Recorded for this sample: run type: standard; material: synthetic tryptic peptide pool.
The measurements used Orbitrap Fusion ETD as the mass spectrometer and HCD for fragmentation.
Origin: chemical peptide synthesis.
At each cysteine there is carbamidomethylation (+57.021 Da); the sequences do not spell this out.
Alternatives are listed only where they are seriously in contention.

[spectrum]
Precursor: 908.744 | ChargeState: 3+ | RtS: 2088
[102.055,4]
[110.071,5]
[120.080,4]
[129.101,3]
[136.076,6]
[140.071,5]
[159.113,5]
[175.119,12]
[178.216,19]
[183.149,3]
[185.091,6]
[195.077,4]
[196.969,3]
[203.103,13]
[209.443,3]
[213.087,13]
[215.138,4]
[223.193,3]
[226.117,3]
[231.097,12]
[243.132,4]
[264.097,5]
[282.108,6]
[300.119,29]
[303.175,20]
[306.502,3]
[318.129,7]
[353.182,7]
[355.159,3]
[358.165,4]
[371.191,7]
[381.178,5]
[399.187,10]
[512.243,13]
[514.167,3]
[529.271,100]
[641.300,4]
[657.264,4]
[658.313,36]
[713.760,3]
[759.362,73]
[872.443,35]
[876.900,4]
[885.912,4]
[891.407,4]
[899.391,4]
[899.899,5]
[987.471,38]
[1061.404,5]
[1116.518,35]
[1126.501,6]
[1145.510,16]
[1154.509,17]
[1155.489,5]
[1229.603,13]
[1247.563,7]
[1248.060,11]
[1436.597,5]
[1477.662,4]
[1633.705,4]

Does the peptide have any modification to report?
Nope.

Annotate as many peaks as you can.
{"175.119": "y1", "303.175": "y2", "529.271": "y4", "658.313": "y5", "759.362": "y6", "872.443": "y7", "987.471": "y8", "1116.518": "y9", "1229.603": "y10", "885.912": "y15^2", "1154.509": "y20^2", "1247.563": "y22^2", "231.097": "b2", "318.129": "b3", "512.243": "y4-NH3", "876.900": "y15-H2O^2", "1145.510": "y20-H2O^2", "213.087": "b2-H2O", "300.119": "b3-H2O", "399.187": "b4-H2O", "102.055": "a1", "203.103": "a2", "215.138": "internal LT", "243.132": "internal EL", "355.159": "internal PEQ", "358.165": "internal LED", "110.071": "Imm-H", "136.076": "Imm-Y", "1248.060": "y22^2 M+1"}

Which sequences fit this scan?
ETSVGTYESHSTSELEDLTEPEQR (prob. 0.99)

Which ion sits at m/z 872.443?
Peak m/z 872.443 -> y7: the last 7 residues (LTEPEQR), charge 1+.

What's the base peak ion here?
Peak m/z 529.271 -> y4: the last 4 residues (PEQR), charge 1+.

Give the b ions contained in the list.
b2 and b3.

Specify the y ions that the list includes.
y1, y2, y4, y5, y6, y7, y8, y9, y10, y15, y20 and y22.